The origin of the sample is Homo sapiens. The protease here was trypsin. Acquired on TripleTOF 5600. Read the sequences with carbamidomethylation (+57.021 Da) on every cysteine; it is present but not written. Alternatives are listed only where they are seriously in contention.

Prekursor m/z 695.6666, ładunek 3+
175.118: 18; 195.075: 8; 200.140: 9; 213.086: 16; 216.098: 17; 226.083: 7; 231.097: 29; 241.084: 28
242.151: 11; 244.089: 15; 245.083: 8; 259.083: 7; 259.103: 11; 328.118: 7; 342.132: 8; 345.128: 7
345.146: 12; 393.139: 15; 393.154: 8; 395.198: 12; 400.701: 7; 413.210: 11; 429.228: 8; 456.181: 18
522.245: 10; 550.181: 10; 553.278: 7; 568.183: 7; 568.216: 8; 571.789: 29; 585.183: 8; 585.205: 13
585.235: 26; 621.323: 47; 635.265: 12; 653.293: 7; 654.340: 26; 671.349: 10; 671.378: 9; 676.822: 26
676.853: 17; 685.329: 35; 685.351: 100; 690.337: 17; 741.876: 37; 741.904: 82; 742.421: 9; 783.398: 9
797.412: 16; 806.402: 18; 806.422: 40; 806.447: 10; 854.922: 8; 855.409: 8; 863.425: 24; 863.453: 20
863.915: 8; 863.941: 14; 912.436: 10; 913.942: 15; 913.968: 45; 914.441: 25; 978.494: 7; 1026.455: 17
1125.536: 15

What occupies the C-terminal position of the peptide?
Arginine, R.

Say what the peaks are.
175.118 = y1 +R; 671.349 = y5; 400.701 = y6++ +E; 522.245 = y8++ +NE; 571.789 = y9++ +V; 621.323 = y10++ +V; 685.351 = y11++ +Q; 741.876 = y12++ +I; 806.402 = y13++ +E; 863.425 = y14++ +N; 913.942 = y15++ +T; 978.494 = y16++ +E; 429.228 = y3-NH3; 654.340 = y5-NH3; 1026.455 = y8-NH3; 1125.536 = y9-NH3; 676.822 = y11-NH3++; 797.412 = y13-H2O++; 854.922 = y14-NH3++; 241.084 = b2-H2O; 342.132 = b3-H2O; 456.181 = b4-H2O; 585.205 = b5-H2O; 231.097 = a2; 216.098 = int TN; 226.083 = int NE-H2O; 242.151 = int IQ; 244.089 = int NE; 914.441 = y15++ M+1

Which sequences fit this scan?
{"EETNEIQVVNEEPQRDR": "99%"}